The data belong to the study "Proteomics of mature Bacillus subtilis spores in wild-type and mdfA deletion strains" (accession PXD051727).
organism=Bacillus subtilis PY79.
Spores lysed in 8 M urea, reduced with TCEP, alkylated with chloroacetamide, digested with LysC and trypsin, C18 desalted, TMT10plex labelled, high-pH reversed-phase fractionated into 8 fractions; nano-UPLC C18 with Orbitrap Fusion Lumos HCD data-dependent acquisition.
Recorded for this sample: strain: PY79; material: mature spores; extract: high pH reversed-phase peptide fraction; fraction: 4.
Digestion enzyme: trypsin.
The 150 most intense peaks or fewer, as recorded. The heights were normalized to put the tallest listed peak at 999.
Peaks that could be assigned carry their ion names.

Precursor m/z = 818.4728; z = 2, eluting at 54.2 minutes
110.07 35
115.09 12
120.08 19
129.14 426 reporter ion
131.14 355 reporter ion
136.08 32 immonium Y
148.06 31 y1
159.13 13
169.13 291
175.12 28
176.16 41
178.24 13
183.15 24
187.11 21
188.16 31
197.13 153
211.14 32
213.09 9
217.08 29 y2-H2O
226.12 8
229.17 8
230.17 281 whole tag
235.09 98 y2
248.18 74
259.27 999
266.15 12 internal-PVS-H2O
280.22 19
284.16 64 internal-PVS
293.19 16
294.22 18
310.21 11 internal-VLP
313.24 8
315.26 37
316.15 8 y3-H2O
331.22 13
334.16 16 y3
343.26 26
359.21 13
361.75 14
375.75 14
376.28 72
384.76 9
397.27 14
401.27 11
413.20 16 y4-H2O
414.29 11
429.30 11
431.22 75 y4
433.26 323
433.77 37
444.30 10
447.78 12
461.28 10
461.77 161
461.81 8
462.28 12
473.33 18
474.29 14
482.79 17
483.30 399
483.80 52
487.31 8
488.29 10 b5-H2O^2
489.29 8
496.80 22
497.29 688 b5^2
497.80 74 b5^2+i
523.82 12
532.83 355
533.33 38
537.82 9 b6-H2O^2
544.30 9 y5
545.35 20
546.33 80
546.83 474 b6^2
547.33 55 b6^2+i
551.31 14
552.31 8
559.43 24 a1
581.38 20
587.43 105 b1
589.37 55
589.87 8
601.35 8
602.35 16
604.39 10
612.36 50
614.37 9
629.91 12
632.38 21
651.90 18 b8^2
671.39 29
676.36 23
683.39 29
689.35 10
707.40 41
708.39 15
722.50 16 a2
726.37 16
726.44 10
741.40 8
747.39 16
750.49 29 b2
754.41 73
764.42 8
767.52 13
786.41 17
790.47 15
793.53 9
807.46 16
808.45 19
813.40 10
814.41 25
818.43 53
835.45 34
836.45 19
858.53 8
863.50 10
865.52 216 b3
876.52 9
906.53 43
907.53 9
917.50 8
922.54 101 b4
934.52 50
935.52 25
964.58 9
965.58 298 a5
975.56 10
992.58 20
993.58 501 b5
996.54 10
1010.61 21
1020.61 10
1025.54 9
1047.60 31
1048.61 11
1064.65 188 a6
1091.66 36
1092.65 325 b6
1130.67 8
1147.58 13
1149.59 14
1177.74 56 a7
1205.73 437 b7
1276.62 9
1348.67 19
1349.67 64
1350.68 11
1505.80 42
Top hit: [TMT6plex]-K[TMT6plex]YDGAVLPVSE 99%
Mods: a TMT 6/10/11-plex tag on the N-terminus and a TMT 6/10/11-plex tag on K1 | Calculated monoisotopic mass: 1634.9285 Da | Intensity explained: 51% | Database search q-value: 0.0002 | Taxon: Bacillus subtilis